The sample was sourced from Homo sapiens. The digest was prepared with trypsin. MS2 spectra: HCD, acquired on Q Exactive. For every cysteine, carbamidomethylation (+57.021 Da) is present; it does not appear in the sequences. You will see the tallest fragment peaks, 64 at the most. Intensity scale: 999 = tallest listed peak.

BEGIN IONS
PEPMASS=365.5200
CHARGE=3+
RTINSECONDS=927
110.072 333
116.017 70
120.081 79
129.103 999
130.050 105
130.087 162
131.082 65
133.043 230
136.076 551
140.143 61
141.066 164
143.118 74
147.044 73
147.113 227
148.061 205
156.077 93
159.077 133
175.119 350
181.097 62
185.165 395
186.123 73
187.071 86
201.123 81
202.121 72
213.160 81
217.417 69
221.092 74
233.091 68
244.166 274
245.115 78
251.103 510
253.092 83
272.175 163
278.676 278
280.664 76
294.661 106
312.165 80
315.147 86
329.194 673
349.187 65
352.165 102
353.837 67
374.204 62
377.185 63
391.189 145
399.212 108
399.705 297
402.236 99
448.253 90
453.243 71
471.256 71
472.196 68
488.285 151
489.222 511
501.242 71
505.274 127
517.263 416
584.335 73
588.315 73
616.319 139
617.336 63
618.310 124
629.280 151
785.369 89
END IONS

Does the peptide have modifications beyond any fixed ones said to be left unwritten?
No, nothing to report.

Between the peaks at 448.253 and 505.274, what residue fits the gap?
The distance between the peaks is 57.021, which fits the residue mass of glycine (G), 57.021.

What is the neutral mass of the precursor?
From (m/z − 1.00728) × 3 we get 1093.538 Da.

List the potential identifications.
1. KYGVGTCGPR - 99%

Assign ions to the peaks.
immonium C(cam): 133.043
immonium Y: 136.076
y1: 175.119
y4++: 245.115
y2: 272.175
b6-H2O++: 294.661
y3-NH3: 312.165
y6-H2O++: 315.147
y3: 329.194
b3: 349.187
internal YGVG: 377.185
b4: 448.253
y4-NH3: 472.196
y4: 489.222
b5: 505.274
b6-H2O: 588.315
y6-H2O: 629.280
y8-H2O: 785.369

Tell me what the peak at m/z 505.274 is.
At m/z 505.274 the ion is b5, which denotes the first 5 residues (KYGVG), charge 1+.

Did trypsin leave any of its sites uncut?
Count: 1. Location: after K1.

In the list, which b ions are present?
b3, b4 and b5.